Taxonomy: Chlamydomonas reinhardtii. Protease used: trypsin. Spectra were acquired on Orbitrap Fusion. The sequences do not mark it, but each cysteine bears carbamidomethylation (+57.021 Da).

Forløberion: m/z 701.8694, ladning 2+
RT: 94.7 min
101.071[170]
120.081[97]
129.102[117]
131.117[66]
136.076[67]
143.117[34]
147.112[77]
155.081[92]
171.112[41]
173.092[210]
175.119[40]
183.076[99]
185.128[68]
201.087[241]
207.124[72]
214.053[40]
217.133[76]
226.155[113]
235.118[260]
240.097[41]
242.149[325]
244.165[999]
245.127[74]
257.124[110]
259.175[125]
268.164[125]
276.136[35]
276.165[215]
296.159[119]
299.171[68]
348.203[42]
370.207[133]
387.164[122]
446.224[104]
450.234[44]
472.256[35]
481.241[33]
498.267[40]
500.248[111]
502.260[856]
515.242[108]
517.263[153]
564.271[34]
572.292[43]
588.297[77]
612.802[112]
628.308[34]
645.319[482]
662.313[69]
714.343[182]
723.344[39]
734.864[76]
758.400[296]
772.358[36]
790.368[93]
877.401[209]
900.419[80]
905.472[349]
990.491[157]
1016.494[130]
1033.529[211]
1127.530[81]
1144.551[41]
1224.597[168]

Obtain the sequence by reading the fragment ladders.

For the precursor at m/z 701.8694 in charge state 2+, the neutral mass is 1401.724 Da.

y series, reading in from the C-terminus, initial value water plus a proton (19.018):
y1 147.112: +128.094 = K
y2 244.165: +97.053 = P
y4 446.224: +202.059 = a mass that would fit A + M, or D + S
y5 517.263: +71.039 = A
y6 588.297: +71.034 = A
y7 645.319: +57.022 = G
y8 758.400: +113.081 = L/I
y9 905.472: +147.072 = F
y10 1033.529: +128.057 = Q
What is left from the last y ion to MH+: 369.20 = unidentified residues

b-ion ladder, read starting at the N-terminus, from a single proton (1.007):
b? 242.149: +241.142 = a mass that would fit L/I + Q
b? 370.207: +128.058 = Q
b? 498.267: +128.060 = Q

These steps get as far as [241.142 Da]QQFLGAA[202.059 Da]PK, leaving the gaps open. L is written for L/I.

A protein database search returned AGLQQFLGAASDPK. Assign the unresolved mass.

241.142 = AGL (calculated 241.143)
202.059 = SD (calculated 202.059)
Its calculated mass is 1401.725 Da, and the precursor gives 1401.724.

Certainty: 99%
Explained peaks: y1 (147.112); y2 (244.165); y4 (446.224); y5 (517.263); y6 (588.297); y7 (645.319); y8 (758.400); y9 (905.472); y10 (1033.529); b3 (242.149); b4 (370.207); b5 (498.267); y1-H2O (129.102); y2-H2O (226.155); y10-NH3 (1016.494); y11-NH3 (1144.551); y11-H2O^2+ (572.292); b5-NH3 (481.241); b6-NH3 (628.308); a2 (101.071); int. GL-CO (143.117); int. GL (171.112); int. QQ (257.124); int. QF (276.136); int. GLQ (299.171); immonium F (120.081)